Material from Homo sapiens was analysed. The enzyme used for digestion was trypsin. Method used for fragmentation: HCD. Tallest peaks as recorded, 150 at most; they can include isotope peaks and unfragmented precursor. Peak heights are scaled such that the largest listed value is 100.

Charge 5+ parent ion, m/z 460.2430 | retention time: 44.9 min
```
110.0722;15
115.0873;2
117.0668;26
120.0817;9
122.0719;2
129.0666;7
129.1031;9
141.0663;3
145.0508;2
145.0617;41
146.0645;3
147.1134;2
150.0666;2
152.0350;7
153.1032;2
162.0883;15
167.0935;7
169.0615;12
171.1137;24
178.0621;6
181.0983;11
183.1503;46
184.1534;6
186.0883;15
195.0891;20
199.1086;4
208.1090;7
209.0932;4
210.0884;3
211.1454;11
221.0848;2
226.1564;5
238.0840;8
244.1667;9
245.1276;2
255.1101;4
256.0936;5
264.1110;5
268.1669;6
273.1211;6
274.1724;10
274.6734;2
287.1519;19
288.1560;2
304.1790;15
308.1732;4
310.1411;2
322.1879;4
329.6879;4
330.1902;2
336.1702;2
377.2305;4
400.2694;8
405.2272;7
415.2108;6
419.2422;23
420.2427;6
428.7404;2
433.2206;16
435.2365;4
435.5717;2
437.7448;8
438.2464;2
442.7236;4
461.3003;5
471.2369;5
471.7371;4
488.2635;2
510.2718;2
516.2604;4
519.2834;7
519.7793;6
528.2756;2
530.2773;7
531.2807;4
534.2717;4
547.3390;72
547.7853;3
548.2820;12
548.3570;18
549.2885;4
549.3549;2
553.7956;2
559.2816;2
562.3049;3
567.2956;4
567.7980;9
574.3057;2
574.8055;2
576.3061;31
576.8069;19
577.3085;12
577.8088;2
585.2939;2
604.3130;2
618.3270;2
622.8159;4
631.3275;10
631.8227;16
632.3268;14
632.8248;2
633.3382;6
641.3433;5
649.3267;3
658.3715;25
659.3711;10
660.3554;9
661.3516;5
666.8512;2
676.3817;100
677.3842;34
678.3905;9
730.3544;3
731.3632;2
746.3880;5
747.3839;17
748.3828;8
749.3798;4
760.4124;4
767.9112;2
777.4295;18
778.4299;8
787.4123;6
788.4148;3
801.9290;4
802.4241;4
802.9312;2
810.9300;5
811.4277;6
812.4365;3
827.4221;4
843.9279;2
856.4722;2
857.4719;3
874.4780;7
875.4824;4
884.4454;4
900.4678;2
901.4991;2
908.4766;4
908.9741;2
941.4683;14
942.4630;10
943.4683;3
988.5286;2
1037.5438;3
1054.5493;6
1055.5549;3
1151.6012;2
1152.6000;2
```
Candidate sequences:
- SGQPLGHSFRLENPTEFRPK [secure]
Mods: none; Mass error: +3.2 ppm; Protein match: Serine/threonine-protein kinase ULK4 (ULK4, Q96C45); Protein positions: 328-347; Precursor neutral mass: 2296.179 Da; Stretches of unproven order: S1-G2, P4-H7, S8-R10, L11-E12
Interpreted peaks:
110.0722: Imm-H
117.0668: a2
120.0817: Imm-F
129.1031: y1-H2O
145.0617: b2
146.0645: b2 M+1
147.1134: y1
226.1564: y2-H2O
244.1667: y2
245.1276: a3
255.1101: b3-H2O
256.0936: b3-NH3
268.1669: internal-PLG
273.1211: b3
274.1724: y4++
274.6734: y4++ M+1
308.1732: internal-LGH
329.6879: y5-H2O++
330.1902: y5-H2O++ M+1
400.2694: y3
405.2272: internal-PLGH
415.2108: internal-EFR-H2O
428.7404: y7-H2O++
433.2206: internal-EFR
437.7448: y7++
438.2464: y7++ M+1
530.2773: internal-EFRP
531.2807: internal-EFRP M+1
534.2717: b10++
547.3390: y4
631.3275: internal-PTEFR
658.3715: y5-H2O
659.3711: y5-H2O M+1
676.3817: y5
677.3842: y5 M+1
678.3905: y5 M+2
777.4295: y6
778.4299: y6 M+1
801.9290: y13-H2O++
802.4241: y13-H2O++ M+1
802.9312: y13-H2O++ M+2
810.9300: y13++
811.4277: y13++ M+1
856.4722: y7-H2O
874.4780: y7
875.4824: y7 M+1
988.5286: y8